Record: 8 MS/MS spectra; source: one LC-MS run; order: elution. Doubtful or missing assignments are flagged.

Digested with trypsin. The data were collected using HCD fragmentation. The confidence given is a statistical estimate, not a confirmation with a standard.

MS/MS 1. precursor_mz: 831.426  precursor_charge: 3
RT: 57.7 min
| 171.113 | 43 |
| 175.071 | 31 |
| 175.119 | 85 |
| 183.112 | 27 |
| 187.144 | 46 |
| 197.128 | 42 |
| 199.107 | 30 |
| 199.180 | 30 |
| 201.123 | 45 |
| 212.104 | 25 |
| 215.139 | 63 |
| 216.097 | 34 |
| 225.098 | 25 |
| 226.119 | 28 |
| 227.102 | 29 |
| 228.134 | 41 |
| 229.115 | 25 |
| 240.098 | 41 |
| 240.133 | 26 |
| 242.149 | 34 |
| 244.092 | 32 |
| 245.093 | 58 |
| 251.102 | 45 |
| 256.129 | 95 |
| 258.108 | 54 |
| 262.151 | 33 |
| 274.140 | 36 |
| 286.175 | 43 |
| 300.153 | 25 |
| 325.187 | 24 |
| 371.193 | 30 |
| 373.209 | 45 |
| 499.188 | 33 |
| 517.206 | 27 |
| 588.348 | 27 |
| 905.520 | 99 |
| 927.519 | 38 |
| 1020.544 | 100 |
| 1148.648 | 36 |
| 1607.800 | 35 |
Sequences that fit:
#1 SSVAGLEQISENEKN(+0.98)GFINLVSR - highly likely
Mods: deamidation on N15
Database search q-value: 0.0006
Precursor neutral mass: 2491.256 Da
Identified fragments:
| 171.113 | 43 | (none)
| 175.071 | 31 | (b2)
| 175.119 | 85 | (y1)
| 183.112 | 27 | (none)
| 187.144 | 46 | (none)
| 197.128 | 42 | (none)
| 199.107 | 30 | (none)
| 199.180 | 30 | (none)
| 201.123 | 45 | (none)
| 212.104 | 25 | (none)
| 215.139 | 63 | (none)
| 216.097 | 34 | (none)
| 225.098 | 25 | (none)
| 226.119 | 28 | (none)
| 227.102 | 29 | (none)
| 228.134 | 41 | (int. VAG)
| 229.115 | 25 | (none)
| 240.098 | 41 | (none)
| 240.133 | 26 | (none)
| 242.149 | 34 | (int. AGL)
| 244.092 | 32 | (none)
| 245.093 | 58 | (none)
| 251.102 | 45 | (none)
| 256.129 | 95 | (b3-18)
| 258.108 | 54 | (none)
| 262.151 | 33 | (y2)
| 274.140 | 36 | (b3)
| 286.175 | 43 | (none)
| 300.153 | 25 | (int. GLE)
| 325.187 | 24 | (none)
| 371.193 | 30 | (int. LEQ)
| 373.209 | 45 | (none)
| 499.188 | 33 | (none)
| 517.206 | 27 | (none)
| 588.348 | 27 | (y5)
| 905.520 | 99 | (y8)
| 927.519 | 38 | (none)
| 1020.544 | 100 | (y9)
| 1148.648 | 36 | (y10)
| 1607.800 | 35 | (y14)

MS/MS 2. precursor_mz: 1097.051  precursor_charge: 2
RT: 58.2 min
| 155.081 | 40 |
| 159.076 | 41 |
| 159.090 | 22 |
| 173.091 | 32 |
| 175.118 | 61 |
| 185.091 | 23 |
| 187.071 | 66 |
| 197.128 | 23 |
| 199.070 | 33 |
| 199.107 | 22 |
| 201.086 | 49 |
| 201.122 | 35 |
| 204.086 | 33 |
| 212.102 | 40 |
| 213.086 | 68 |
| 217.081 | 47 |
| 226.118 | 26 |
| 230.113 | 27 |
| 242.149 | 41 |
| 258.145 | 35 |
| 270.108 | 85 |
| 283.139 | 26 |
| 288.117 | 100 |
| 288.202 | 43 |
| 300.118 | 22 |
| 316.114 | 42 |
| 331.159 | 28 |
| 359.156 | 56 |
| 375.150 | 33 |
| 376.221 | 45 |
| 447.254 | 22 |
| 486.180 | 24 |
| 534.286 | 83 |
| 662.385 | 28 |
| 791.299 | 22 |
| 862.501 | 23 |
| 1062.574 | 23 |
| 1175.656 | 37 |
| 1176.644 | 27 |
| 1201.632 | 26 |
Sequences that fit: unidentified
Precursor neutral mass: 2192.087 Da

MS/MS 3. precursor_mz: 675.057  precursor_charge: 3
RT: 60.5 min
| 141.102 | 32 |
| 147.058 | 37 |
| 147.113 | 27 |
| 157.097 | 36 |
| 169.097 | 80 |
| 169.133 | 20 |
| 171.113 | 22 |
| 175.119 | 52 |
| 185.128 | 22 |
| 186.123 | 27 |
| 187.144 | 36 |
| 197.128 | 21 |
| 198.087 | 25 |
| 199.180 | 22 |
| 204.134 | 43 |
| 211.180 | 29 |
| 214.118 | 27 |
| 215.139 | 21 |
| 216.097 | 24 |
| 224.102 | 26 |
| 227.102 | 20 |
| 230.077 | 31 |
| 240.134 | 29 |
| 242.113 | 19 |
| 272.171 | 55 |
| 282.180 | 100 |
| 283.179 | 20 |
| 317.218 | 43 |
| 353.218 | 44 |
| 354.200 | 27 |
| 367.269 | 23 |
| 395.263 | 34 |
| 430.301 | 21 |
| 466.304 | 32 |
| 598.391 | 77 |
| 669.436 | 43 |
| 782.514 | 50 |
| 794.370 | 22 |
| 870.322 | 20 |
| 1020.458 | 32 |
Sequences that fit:
#1 GVSK(+43.01)AVDNVNTIIAPALIGK - about even
Precursor neutral mass: 2022.149 Da
Identified fragments:
| 141.102 | 32 | (none)
| 147.058 | 37 | (none)
| 147.113 | 27 | (y1)
| 157.097 | 36 | (b2)
| 169.097 | 80 | (none)
| 169.133 | 20 | (none)
| 171.113 | 22 | (none)
| 175.119 | 52 | (none)
| 185.128 | 22 | (none)
| 186.123 | 27 | (y2-18)
| 187.144 | 36 | (none)
| 197.128 | 21 | (none)
| 198.087 | 25 | (none)
| 199.180 | 22 | (none)
| 204.134 | 43 | (y2)
| 211.180 | 29 | (none)
| 214.118 | 27 | (none)
| 215.139 | 21 | (none)
| 216.097 | 24 | (none)
| 224.102 | 26 | (none)
| 227.102 | 20 | (none)
| 230.077 | 31 | (none)
| 240.134 | 29 | (int. APA)
| 242.113 | 19 | (none)
| 272.171 | 55 | (none)
| 282.180 | 100 | (int. IAP)
| 283.179 | 20 | (none)
| 317.218 | 43 | (y3)
| 353.218 | 44 | (int. IAPA)
| 354.200 | 27 | (none)
| 367.269 | 23 | (none)
| 395.263 | 34 | (int. IIAP)
| 430.301 | 21 | (y4)
| 466.304 | 32 | (none)
| 598.391 | 77 | (y6)
| 669.436 | 43 | (none)
| 782.514 | 50 | (y8)
| 794.370 | 22 | (none)
| 870.322 | 20 | (none)
| 1020.458 | 32 | (none)

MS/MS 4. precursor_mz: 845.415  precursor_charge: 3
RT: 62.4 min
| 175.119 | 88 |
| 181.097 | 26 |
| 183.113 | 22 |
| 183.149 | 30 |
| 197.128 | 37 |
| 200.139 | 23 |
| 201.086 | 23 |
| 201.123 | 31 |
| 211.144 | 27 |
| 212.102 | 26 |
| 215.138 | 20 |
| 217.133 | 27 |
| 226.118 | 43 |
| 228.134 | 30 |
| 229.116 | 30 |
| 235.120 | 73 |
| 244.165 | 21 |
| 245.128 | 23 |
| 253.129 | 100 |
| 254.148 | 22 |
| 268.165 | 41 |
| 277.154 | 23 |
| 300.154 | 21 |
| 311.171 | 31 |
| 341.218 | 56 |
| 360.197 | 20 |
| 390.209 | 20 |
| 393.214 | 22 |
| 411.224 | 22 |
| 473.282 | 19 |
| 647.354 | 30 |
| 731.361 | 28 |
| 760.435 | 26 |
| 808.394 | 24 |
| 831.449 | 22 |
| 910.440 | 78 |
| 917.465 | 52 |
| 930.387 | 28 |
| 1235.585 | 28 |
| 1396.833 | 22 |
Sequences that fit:
#1 LSQPNPDDLGYVDSISVEEIGGAR at M+3 - highly likely
Mods: none
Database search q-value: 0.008
Precursor neutral mass: 2533.223 Da (M+3 peak)
Identified fragments:
| 175.119 | 88 | (y1)
| 181.097 | 26 | (none)
| 183.113 | 22 | (b2-18)
| 183.149 | 30 | (none)
| 197.128 | 37 | (none)
| 200.139 | 23 | (none)
| 201.086 | 23 | (none)
| 201.123 | 31 | (b2)
| 211.144 | 27 | (none)
| 212.102 | 26 | (none)
| 215.138 | 20 | (none)
| 217.133 | 27 | (none)
| 226.118 | 43 | (none)
| 228.134 | 30 | (int. IGG)
| 229.116 | 30 | (none)
| 235.120 | 73 | (none)
| 244.165 | 21 | (none)
| 245.128 | 23 | (none)
| 253.129 | 100 | (none)
| 254.148 | 22 | (none)
| 268.165 | 41 | (none)
| 277.154 | 23 | (none)
| 300.154 | 21 | (int. EIG)
| 311.171 | 31 | (b3-18)
| 341.218 | 56 | (none)
| 360.197 | 20 | (y4)
| 390.209 | 20 | (none)
| 393.214 | 22 | (none)
| 411.224 | 22 | (none)
| 473.282 | 19 | (y5)
| 647.354 | 30 | (none)
| 731.361 | 28 | (y7)
| 760.435 | 26 | (none)
| 808.394 | 24 | (none)
| 831.449 | 22 | (none)
| 910.440 | 78 | (none)
| 917.465 | 52 | (y9)
| 930.387 | 28 | (none)
| 1235.585 | 28 | (none)
| 1396.833 | 22 | (none)

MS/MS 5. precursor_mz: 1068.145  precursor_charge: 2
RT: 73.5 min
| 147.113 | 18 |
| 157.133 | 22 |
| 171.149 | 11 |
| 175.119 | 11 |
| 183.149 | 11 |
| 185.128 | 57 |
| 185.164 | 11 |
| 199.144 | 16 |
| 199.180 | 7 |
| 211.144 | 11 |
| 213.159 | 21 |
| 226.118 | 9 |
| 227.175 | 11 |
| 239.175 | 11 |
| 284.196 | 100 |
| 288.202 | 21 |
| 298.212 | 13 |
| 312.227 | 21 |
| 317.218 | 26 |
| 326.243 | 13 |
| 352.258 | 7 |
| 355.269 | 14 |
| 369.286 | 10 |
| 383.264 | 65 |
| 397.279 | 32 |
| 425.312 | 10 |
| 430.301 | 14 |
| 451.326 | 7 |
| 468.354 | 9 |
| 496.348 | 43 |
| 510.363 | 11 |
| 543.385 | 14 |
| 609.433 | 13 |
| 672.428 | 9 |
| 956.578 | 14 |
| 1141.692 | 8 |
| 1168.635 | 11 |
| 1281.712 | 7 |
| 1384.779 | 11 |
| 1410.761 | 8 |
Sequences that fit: unidentified
Precursor neutral mass: 2134.275 Da

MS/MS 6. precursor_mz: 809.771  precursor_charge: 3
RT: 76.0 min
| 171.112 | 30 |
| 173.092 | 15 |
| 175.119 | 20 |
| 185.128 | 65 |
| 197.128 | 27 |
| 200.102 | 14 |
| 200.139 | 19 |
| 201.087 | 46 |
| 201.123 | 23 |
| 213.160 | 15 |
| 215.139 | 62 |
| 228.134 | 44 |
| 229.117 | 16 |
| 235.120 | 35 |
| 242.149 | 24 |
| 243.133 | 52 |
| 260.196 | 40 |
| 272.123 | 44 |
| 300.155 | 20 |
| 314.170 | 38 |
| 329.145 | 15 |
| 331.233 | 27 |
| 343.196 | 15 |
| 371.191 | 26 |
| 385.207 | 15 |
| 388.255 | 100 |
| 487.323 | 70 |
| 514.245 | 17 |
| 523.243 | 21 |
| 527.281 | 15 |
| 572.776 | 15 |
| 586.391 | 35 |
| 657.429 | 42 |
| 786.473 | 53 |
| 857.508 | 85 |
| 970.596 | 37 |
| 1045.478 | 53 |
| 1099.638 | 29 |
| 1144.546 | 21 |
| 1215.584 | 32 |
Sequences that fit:
#1 LGASTTEAQEGVAIEIAEAVVGALK - almost certain
Mods: none
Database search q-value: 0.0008
Precursor neutral mass: 2426.291 Da
Termini: one end was not made by the enzyme
Identified fragments:
| 171.112 | 30 | (b2)
| 173.092 | 15 | (int. EA-28)
| 175.119 | 20 | (none)
| 185.128 | 65 | (int. AI)
| 197.128 | 27 | (none)
| 200.102 | 14 | (int. AQ)
| 200.139 | 19 | (none)
| 201.087 | 46 | (int. EA)
| 201.123 | 23 | (none)
| 213.160 | 15 | (none)
| 215.139 | 62 | (int. IE-28)
| 228.134 | 44 | (int. GVA)
| 229.117 | 16 | (none)
| 235.120 | 35 | (none)
| 242.149 | 24 | (b3)
| 243.133 | 52 | (int. IE)
| 260.196 | 40 | (y2)
| 272.123 | 44 | (int. AEA)
| 300.155 | 20 | (int. EAV)
| 314.170 | 38 | (int. AIE)
| 329.145 | 15 | (int. EAQ)
| 331.233 | 27 | (y3)
| 343.196 | 15 | (none)
| 371.191 | 26 | (int. AEAV)
| 385.207 | 15 | (int. IAEA)
| 388.255 | 100 | (y4)
| 487.323 | 70 | (y5)
| 514.245 | 17 | (none)
| 523.243 | 21 | (none)
| 527.281 | 15 | (none)
| 572.776 | 15 | (none)
| 586.391 | 35 | (y6)
| 657.429 | 42 | (y7)
| 786.473 | 53 | (y8)
| 857.508 | 85 | (y9)
| 970.596 | 37 | (y10)
| 1045.478 | 53 | (b11)
| 1099.638 | 29 | (y11)
| 1144.546 | 21 | (b12)
| 1215.584 | 32 | (b13)

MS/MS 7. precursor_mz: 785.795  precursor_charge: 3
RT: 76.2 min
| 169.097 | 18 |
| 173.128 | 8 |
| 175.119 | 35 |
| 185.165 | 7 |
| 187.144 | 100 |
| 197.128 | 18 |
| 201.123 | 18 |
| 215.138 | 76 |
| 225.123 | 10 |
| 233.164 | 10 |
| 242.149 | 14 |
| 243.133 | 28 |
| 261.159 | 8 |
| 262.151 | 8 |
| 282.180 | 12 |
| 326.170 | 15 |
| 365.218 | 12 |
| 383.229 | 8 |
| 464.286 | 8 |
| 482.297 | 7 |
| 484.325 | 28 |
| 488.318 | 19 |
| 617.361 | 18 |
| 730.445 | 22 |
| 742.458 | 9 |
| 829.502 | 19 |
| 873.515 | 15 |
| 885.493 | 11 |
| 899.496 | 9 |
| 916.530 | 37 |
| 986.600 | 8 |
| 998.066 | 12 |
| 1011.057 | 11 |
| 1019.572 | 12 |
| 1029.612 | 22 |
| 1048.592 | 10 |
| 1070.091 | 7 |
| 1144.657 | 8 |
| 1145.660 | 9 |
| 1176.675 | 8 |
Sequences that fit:
#1 ELTPAITVLQLFLSSSK(+43.01)PVLR - about even
Precursor neutral mass: 2354.363 Da
Identified fragments:
| 169.097 | 18 | (int. PA)
| 173.128 | 8 | (int. TV-28)
| 175.119 | 35 | (y1)
| 185.165 | 7 | (none)
| 187.144 | 100 | (none)
| 197.128 | 18 | (int. PV)
| 201.123 | 18 | (int. TV)
| 215.138 | 76 | (a2)
| 225.123 | 10 | (b2-18)
| 233.164 | 10 | (int. LF-28)
| 242.149 | 14 | (int. LQ)
| 243.133 | 28 | (b2)
| 261.159 | 8 | (int. LF)
| 262.151 | 8 | (none)
| 282.180 | 12 | (int. PAI)
| 326.170 | 15 | (b3-18)
| 365.218 | 12 | (none)
| 383.229 | 8 | (int. LTPA)
| 464.286 | 8 | (none)
| 482.297 | 7 | (int. PAITV)
| 484.325 | 28 | (y4)
| 488.318 | 19 | (none)
| 617.361 | 18 | (none)
| 730.445 | 22 | (none)
| 742.458 | 9 | (y6)
| 829.502 | 19 | (y7)
| 873.515 | 15 | (none)
| 885.493 | 11 | (none)
| 899.496 | 9 | (y8-17)
| 916.530 | 37 | (y8)
| 986.600 | 8 | (none)
| 998.066 | 12 | (y18-17^2+)
| 1011.057 | 11 | (none)
| 1019.572 | 12 | (none)
| 1029.612 | 22 | (y9)
| 1048.592 | 10 | (b10-18)
| 1070.091 | 7 | (none)
| 1144.657 | 8 | (none)
| 1145.660 | 9 | (none)
| 1176.675 | 8 | (y10)

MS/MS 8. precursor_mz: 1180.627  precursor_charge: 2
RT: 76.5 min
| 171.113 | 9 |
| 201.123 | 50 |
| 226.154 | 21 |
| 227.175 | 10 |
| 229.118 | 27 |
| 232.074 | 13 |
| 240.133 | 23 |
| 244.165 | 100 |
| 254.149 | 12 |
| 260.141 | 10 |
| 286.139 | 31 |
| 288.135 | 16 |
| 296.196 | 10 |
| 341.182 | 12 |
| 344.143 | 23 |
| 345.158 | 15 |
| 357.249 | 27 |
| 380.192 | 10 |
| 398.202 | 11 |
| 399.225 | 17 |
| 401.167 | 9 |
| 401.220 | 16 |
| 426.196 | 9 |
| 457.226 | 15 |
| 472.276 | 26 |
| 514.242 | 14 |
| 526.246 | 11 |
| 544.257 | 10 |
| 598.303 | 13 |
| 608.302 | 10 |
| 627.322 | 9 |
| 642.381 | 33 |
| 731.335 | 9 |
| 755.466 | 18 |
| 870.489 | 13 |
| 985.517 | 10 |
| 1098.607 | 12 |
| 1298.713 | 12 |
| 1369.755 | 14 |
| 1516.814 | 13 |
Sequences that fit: none found
Precursor neutral mass: 2359.239 Da